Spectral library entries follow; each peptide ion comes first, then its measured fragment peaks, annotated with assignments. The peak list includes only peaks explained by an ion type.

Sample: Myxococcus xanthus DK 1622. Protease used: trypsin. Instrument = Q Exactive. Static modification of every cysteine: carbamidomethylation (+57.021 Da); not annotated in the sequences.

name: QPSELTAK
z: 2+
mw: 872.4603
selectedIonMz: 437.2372
ProductMz    I(rel) assignment
  70.0660        50     Imm-P
  74.0608        10     Imm-T
  84.0450        13 Imm-E-H2O
  84.0815        37 Imm-K-NH3
  86.0973        18   Imm-L/I
 101.0714         8        a1
 102.0554         7     Imm-E
 129.1025        54    y1-H2O
 130.0866        41    y1-NH3
 147.1129        66        y1
 189.0865        14 internal-SE-CO
 199.0713         8 internal-SE-H2O
 200.1389         8    y2-H2O
 208.1085        27    b2-H2O
 209.0920        67    b2-NH3
 217.0822        33 internal-SE
 218.1502        52        y2
 296.1230         7    b3-NH3
 319.1976        38        y3
 373.2083        10     y7 2+
 424.1822         7    b4-H2O
 428.2324       100 parent-H2O 2+
 432.2815        34        y4
 537.2661        12    b5-H2O
 561.3221         8        y5
 630.3462        12    y6-H2O
 638.3136        18    b6-H2O
 648.3578        40        y6
 709.3504        11    b7-H2O
END
Assignment confidence: high